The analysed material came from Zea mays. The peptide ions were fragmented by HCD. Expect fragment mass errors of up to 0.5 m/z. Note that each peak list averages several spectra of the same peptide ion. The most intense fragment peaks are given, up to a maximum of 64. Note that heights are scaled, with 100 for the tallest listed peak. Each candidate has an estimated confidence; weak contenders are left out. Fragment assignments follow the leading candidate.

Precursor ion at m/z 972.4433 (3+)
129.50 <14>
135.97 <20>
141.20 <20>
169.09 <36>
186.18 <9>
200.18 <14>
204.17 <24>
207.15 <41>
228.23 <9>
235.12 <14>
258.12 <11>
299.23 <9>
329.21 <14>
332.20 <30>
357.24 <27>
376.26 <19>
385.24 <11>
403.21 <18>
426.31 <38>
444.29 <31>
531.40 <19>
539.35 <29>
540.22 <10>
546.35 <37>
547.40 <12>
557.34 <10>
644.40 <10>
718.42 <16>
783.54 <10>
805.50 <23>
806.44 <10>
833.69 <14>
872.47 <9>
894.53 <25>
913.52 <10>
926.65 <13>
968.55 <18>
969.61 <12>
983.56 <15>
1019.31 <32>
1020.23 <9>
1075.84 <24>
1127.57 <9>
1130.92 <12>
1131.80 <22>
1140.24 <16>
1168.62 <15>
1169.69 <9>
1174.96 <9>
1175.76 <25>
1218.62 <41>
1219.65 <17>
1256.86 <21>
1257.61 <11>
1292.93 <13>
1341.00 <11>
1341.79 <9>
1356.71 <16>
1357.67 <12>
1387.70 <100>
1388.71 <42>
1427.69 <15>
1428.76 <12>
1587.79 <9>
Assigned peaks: 186.18 (y2-H2O), 204.17 (y2), 207.15 (a2), 235.12 (b2), 332.20 (b3), 376.26 (y4), 385.24 (b4-H2O), 403.21 (b4), 546.35 (y6), 547.40 (y6 iso1), 718.42 (y8), 805.50 (y9), 806.44 (y9 iso1), 833.69 (y17++), 894.53 (y27+++), 926.65 (y19++), 968.55 (y10), 969.61 (y10 iso1), 1019.31 (y21++), 1140.24 (y23++), 1168.62 (y12), 1169.69 (y12 iso1), 1175.76 (y24++), 1292.93 (y26++), 1356.71 (y14), 1357.67 (y14 iso1), 1427.69 (y15), 1428.76 (y15 iso1)
Best match: SFPAYAQLAN(+0.98)GETHAGMSLYSGDGLGDGK, probability 90%; or SFPAYAQ(+0.98)LANGETHAGMSLYSGDGLGDGK, probability 5%
Modifications: deamidation on N10; Share of listed intensity explained: 42%; Bonds covered: 17 of 28; Stretches of unproven order: S1-F2, Q7-L8, A9-N10, G11-E12, T13-H14, G16-M17, S18-L19, G22-D23, G24-L25, G26-D27, G28-K29